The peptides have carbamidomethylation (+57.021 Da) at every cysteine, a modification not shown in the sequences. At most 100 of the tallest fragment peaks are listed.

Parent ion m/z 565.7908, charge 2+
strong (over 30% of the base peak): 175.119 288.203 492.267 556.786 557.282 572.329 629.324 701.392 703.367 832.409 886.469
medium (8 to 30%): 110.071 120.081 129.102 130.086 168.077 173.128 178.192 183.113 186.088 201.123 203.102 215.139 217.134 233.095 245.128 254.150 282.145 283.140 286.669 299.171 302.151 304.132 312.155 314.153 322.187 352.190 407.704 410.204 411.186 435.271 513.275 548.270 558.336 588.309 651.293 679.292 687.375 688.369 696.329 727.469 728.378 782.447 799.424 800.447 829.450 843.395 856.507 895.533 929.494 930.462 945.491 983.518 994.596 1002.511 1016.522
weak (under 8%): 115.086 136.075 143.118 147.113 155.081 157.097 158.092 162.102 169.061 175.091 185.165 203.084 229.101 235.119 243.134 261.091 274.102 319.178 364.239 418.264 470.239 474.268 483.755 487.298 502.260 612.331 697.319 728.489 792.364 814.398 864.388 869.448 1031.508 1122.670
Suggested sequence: QGIEMHLFR 0.99
Precursor mass error: -2.8 ppm; Share of listed intensity explained: 37%; Species: Homo sapiens; Observed mass: 1129.567 Da
Matched peaks: 175.119 y1, 322.187 y2, 435.271 y3, 572.329 y4, 286.669 y4(2+), 703.367 y5, 352.190 y5(2+), 832.409 y6, 945.491 y7, 1002.511 y8, 186.088 b2, 299.171 b3, 814.398 y6-H2O, 407.704 y6-H2O(2+), 168.077 b2-H2O, 169.061 b2-NH3, 282.145 b3-NH3, 410.204 b4-H2O, 411.186 b4-NH3, 679.292 b6-NH3, 792.364 b7-NH3, 158.092 a2, 556.786 prec-H2O(2+), 557.282 prec-NH3(2+), 110.071 H immonium, 120.081 F immonium
Probably co-isolated: FPGQLNADLR, 2+, precursor 565.80. Ions: 245.128 b2, 288.203 y2, 302.151 b3, 474.268 y4, 588.309 y5, 701.392 y6, 829.450 y7, 843.395 b8, 886.469 y8

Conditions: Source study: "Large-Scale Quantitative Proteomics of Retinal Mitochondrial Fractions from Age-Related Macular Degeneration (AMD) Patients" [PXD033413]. Source species: Homo sapiens. Sample details: material: retinal pigment epithelium, organelle-enriched fraction; clinical group: early AMD (Minnesota Grading System stage 2). The proteins had been digested by trypsin. Instrument | Orbitrap Fusion Lumos.